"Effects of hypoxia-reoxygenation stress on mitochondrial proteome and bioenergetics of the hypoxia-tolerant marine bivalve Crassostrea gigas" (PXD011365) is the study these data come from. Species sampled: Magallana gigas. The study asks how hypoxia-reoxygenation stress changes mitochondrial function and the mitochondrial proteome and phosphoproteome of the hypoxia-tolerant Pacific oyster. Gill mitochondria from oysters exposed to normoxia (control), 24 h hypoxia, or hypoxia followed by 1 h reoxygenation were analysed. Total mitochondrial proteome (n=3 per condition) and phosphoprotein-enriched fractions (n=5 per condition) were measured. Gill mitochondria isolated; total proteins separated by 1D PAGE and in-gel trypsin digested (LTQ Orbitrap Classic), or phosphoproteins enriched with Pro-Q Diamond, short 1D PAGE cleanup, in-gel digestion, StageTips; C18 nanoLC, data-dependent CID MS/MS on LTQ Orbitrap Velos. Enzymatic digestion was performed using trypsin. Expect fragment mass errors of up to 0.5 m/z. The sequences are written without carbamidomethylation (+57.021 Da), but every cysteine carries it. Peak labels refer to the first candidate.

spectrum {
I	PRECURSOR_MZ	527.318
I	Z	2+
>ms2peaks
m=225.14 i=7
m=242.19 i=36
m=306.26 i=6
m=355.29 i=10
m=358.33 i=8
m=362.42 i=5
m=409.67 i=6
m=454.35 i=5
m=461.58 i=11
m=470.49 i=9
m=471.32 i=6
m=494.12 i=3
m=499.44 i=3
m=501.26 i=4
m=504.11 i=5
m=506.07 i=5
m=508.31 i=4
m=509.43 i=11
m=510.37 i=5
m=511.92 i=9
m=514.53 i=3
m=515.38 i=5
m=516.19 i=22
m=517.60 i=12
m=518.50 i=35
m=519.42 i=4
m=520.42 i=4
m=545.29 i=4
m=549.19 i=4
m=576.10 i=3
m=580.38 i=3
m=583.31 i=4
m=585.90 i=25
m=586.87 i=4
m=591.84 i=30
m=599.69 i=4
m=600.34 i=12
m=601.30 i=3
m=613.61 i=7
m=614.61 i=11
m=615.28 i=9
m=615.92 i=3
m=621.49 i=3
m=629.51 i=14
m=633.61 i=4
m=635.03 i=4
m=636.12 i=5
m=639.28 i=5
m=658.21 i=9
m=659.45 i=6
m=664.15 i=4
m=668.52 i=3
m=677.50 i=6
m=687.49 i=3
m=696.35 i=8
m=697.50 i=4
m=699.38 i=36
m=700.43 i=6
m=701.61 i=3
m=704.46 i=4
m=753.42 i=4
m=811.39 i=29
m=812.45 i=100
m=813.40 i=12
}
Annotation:
y4	358.33
y6 +EL	600.34
y7 +V	699.38
y8 +I	812.45
b2 +LQ	242.19
b3 +I	355.29
b4 +V	454.35
b6 +EL	696.35
b7 +G	753.42
b2-NH3	225.14
precursor-H2O++	518.50
y6 isotope	601.30
b6 isotope	697.50
y7 isotope	700.43
y8 isotope	813.40
Rank 1: LQIVELGPGK, probability 99%
PTMs: none
Formula: C48H84N12O14
Theoretical neutral mass: 1052.6230 Da
Bond coverage: 5 of 9
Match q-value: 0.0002
Observed mass: 1052.621 Da
Order taken from the database: L1-Q2, E5-L6, P8-K10